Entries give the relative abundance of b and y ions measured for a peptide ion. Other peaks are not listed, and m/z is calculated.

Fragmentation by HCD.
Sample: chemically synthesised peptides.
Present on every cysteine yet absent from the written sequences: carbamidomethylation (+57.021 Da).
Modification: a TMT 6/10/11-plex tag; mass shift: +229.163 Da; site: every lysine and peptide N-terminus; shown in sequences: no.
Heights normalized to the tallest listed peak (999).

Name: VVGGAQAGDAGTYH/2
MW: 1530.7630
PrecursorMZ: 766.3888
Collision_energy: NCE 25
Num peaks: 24
156.077 999 y(1)
319.140 410 y(2)
329.239 220 b(1)
420.188 80 y(3)
428.307 150 b(2)
477.209 140 y(4)
485.328 40 b(3)
542.350 30 b(4)
548.246 390 y(5)
613.387 70 b(5)
663.273 20 y(6)
720.295 50 y(7)
741.446 110 b(6)
791.332 40 y(8)
812.483 80 b(7)
869.504 30 b(8)
984.531 220 b(9)
1047.449 10 y(11)
1055.568 60 b(10)
1104.470 30 y(12)
1112.590 40 b(11)
1203.539 40 y(13)
1213.637 110 b(12)
1376.701 110 b(13)

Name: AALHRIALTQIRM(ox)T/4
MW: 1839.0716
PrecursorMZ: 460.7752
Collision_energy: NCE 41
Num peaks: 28
120.066 40 y(1)
212.105 10 y(3)(2+)
260.168 220 b(5)(3+)
267.101 20 y(2)
297.862 160 b(6)(3+)
301.207 280 b(1)
311.697 40 b(4)(2+)
321.541 170 b(7)(3+)
359.236 10 b(8)(3+)
372.244 340 b(2)
389.748 809 b(5)(2+)
392.919 30 b(9)(3+)
423.202 160 y(3)
446.290 290 b(6)(2+)
473.300 210 b(11)(3+)
481.809 999 b(7)(2+)
485.328 270 b(3)
536.286 200 y(4)
538.351 350 b(8)(2+)
588.874 90 b(9)(2+)
622.387 60 b(4)
652.904 50 b(10)(2+)
664.345 80 y(5)
709.446 20 b(11)(2+)
765.392 20 y(6)
778.489 20 b(5)
891.573 20 b(6)
962.610 20 b(7)

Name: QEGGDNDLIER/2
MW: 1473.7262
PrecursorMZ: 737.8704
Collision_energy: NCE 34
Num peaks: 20
175.119 659 y(1)
304.162 80 y(2)
358.229 380 b(1)
417.246 60 y(3)
487.271 340 b(2)
530.330 999 y(4)
544.293 70 b(3)
601.314 60 b(4)
645.357 40 y(5)
716.341 579 b(5)
759.400 589 y(6)
830.384 70 b(6)
874.427 20 y(7)
931.448 30 y(8)
945.411 739 b(7)
988.469 200 y(9)
1058.495 220 b(8)
1117.512 150 y(10)
1171.579 100 b(9)
1300.622 120 b(10)

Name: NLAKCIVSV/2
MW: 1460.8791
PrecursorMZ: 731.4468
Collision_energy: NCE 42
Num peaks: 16
118.086 10 y(1)
205.118 80 y(2)
344.213 659 b(1)
443.300 270 b(4)(2+)
457.297 410 b(2)
523.315 999 b(5)(2+)
528.334 370 b(3)
579.857 440 b(6)(2+)
629.391 160 b(7)(2+)
672.907 60 b(8)(2+)
885.592 30 b(4)
934.559 40 y(6)
1005.596 70 y(7)
1045.623 20 b(5)
1118.681 20 y(8)
1158.707 10 b(6)

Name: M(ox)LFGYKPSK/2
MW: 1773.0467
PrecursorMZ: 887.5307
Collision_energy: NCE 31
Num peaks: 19
376.276 160 y(1)
377.206 190 b(1)
463.308 40 y(2)
490.290 140 b(2)
540.845 50 y(5)(2+)
560.361 999 y(3)
569.355 120 y(6)(2+)
607.854 120 b(6)(2+)
637.358 210 b(3)
642.889 80 y(7)(2+)
694.380 50 b(4)
699.431 220 y(8)(2+)
857.443 130 b(5)
917.618 270 y(4)
1080.682 80 y(5)
1137.703 500 y(6)
1214.701 330 b(6)
1284.772 340 y(7)
1397.856 210 y(8)

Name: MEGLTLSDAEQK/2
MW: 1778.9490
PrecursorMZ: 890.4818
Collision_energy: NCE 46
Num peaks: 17
361.211 669 b(1)
376.276 380 y(1)
490.253 789 b(2)
504.334 230 y(2)
547.275 999 b(3)
633.377 150 y(3)
660.359 549 b(4)
704.414 190 y(4)
761.406 360 b(5)
819.441 40 y(5)
874.491 70 b(6)
906.473 60 y(6)
961.523 40 b(7)
1019.557 20 y(7)
1076.550 190 b(8)
1147.587 20 b(9)
1276.629 10 b(10)